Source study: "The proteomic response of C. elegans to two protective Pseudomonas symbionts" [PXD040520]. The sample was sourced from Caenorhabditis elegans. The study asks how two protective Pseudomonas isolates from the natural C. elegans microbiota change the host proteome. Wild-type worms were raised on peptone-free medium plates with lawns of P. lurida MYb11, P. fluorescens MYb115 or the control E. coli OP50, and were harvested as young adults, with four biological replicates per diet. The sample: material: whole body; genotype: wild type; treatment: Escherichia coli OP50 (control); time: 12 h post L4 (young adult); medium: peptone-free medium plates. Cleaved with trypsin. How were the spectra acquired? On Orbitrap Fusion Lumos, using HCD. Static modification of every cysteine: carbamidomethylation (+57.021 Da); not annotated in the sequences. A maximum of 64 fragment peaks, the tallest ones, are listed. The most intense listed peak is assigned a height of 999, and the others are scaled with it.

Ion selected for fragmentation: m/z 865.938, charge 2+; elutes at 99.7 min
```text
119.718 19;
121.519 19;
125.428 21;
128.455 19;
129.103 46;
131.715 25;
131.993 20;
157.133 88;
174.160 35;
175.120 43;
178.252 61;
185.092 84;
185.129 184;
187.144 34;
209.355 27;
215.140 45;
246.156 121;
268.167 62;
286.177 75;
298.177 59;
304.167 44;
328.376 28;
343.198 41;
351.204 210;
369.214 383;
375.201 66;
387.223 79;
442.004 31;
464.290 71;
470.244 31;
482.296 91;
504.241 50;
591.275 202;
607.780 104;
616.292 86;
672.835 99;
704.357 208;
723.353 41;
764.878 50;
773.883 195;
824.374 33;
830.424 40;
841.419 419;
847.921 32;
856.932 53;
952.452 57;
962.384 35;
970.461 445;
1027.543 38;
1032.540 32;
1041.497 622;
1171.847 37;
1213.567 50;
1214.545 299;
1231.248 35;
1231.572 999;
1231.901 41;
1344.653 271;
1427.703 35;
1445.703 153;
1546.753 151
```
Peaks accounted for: a2+ at 157.13 | y1+ at 175.12 | b2+ at 185.13 | internal LT-CO at 187.14 | internal LT at 215.14 | y2+ at 246.16 | b3-H2O+ at 268.17 | b3+ at 286.18 | internal IW[+3.9949] at 304.17 | b4-H2O+ at 369.21 | y3+ at 375.20 | b4+ at 387.22 | b5-H2O+ at 482.30 | y4+ at 504.24 | y5+ at 591.28 | y10-NH3++ at 607.78 | y10++ at 616.29 | y11++ at 672.84 | y6+ at 704.36 | y12++ at 723.35 | y13-H2O++ at 764.88 | y13++ at 773.88 | y14++ at 830.42 | y7+ at 841.42 | parent-H2O++ at 856.93 | y8-H2O+ at 952.45 | y8+ at 970.46 | y9+ at 1041.50 | y10-H2O+ at 1213.57 | y10-NH3+ at 1214.55 | y10+ at 1231.57 | y11+ at 1344.65 | y12-H2O+ at 1427.70 | y12+ at 1445.70 | y13+ at 1546.75
Leading candidate: ALTTIW[+3.9949]AEHLSEEAR
Match confidence: probable, 90%
Mods: oxidation to kynurenine on W6
Elemental formula: C75H119N21O26
Share of listed intensity explained: 84%
Cleavages seen: 14 of 14
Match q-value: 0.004
Neutral mass: 1729.861 Da
Order taken from the database: none